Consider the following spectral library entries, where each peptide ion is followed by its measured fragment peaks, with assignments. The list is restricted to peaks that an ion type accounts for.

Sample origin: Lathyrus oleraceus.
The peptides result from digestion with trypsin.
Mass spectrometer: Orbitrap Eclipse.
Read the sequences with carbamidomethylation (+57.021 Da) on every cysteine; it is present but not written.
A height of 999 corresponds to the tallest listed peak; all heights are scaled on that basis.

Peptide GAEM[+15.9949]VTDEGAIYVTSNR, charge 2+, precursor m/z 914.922
129.065 168 "b2"
175.119 127 "y1"
219.116 180 "internal M[+15.9949]V-CO"
247.111 144 "internal M[+15.9949]V"
258.109 258 "b3"
259.075 199 "internal EM[+15.9949]-H2O"
277.086 487 "internal EM[+15.9949]"
376.195 233 "y3"
405.144 571 "b4"
440.215 448 "b5-CH4SO"
476.218 256 "a5"
477.241 917 "y4"
504.213 255 "b5"
541.263 140 "b6-CH4SO"
576.310 540 "y5"
605.261 95 "b6"
739.373 999 "y6"
852.458 483 "y7"
923.492 226 "y8"
924.498 230 "y8+i"
980.515 864 "y9"
1109.555 467 "y10"
1224.586 493 "y11"
1325.631 957 "y12"
1424.695 238 "y13"
Est. probability: 99%

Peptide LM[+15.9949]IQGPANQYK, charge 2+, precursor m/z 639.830
129.102 33 "y1-H2O"
147.113 55 "y1"
197.128 127 "b2-CH4SO"
233.132 101 "a2"
242.150 63 "internal IQ"
261.127 659 "b2"
310.176 82 "y2"
374.211 179 "b3"
389.186 58 "internal M[+15.9949]IQ"
421.209 49 "y3-NH3"
438.235 35 "y3"
502.269 42 "b4"
552.277 115 "y4"
607.830 152 "precursor-CH4SO(2+)"
703.341 33 "y6-NH3"
720.367 316 "y6"
760.361 92 "y7-NH3"
777.388 999 "y7"
888.419 446 "y8-NH3"
905.447 273 "y8"
1001.502 61 "y9-NH3"
1018.529 758 "y9"
Est. probability: 99%

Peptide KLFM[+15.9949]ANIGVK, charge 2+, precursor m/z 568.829
84.081 449 "imm. K-NH3"
86.096 138 "imm. L/I"
120.081 102 "imm. F"
129.102 999 "y1-H2O"
130.086 203 "y1-NH3"
147.113 300 "y1"
171.113 59 "internal IG"
224.176 69 "b2-H2O"
242.187 143 "b2"
246.182 73 "y2"
303.204 173 "y3"
389.255 55 "b3"
416.289 62 "y4"
448.238 74 "y8(2+)"
472.291 57 "b4-CH4SO"
530.329 65 "y5"
536.830 487 "precursor-CH4SO(2+)"
560.315 157 "precursor-NH3(2+)"
601.368 189 "y6"
684.404 180 "y7-CH4SO"
704.345 52 "b6-NH3"
721.371 101 "b6"
748.407 185 "y7"
827.480 70 "b8-CH4SO"
831.473 568 "y8-CH4SO"
891.474 195 "b8"
895.471 538 "y8"
926.546 71 "b9-CH4SO"
944.556 283 "y9-CH4SO"
990.543 106 "b9"
1008.553 233 "y9"
Est. probability: 99%

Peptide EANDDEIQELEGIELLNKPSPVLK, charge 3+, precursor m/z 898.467
173.091 155 "a2"
183.077 114 "b2-H2O"
230.077 118 "internal ND"
260.196 150 "y2"
297.120 177 "b3-H2O"
371.192 117 "internal EIQ"
412.150 151 "b4-H2O"
456.317 126 "y4"
474.150 121 "internal NDDE"
527.173 200 "b5-H2O"
545.187 117 "b5"
640.407 412 "y6"
656.219 240 "b6-H2O"
768.958 282 "y14(2+)"
825.503 384 "y15(2+)"
882.544 330 "y8"
890.026 455 "y16(2+)"
945.056 199 "y17-H2O(2+)"
945.543 410 "y17-NH3(2+)"
954.052 999 "y17(2+)"
995.631 286 "y9"
1010.595 558 "y18(2+)"
1075.116 291 "y19(2+)"
1108.702 156 "y10"
1132.622 258 "y20(2+)"
1190.151 232 "y21(2+)"
1237.755 318 "y11"
1247.168 194 "y22(2+)"
1407.870 288 "y13"
1536.899 251 "y14"
Est. probability: 99%